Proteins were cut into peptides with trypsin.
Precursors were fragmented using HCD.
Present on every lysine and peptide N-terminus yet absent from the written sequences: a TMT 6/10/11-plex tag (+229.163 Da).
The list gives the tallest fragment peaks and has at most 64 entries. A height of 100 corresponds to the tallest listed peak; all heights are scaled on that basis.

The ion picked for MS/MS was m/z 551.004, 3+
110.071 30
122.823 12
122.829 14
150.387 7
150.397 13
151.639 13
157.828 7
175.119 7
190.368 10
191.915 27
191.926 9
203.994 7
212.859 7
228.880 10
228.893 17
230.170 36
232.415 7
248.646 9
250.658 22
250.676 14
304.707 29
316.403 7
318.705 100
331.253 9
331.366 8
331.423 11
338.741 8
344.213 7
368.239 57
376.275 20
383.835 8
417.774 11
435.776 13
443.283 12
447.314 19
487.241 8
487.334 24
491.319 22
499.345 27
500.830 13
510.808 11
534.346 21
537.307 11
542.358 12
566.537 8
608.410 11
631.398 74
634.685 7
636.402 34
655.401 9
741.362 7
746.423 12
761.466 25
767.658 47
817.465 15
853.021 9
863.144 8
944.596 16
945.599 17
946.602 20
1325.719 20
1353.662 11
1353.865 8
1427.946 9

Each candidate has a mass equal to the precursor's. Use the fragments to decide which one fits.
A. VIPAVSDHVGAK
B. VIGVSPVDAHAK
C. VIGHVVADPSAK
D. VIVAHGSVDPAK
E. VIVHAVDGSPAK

VIGHVVADPSAK (C). Matches among the b and y ions: 2 for A, 4 for B, 12 for C, 2 for D and 4 for E.

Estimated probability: 99%
Assignments: 376.28 [y1] | 447.31 [y2] | 534.35 [y3] | 631.40 [y4] | 746.42 [y5] | 817.47 [y6] | 499.35 [b3] | 636.40 [b4] | 318.71 [b4++] | 368.24 [b5++] | 417.77 [b6++] | 510.81 [b8++] | 608.41 [a4] | 110.07 [Imm-H] | 230.17 [intact tag]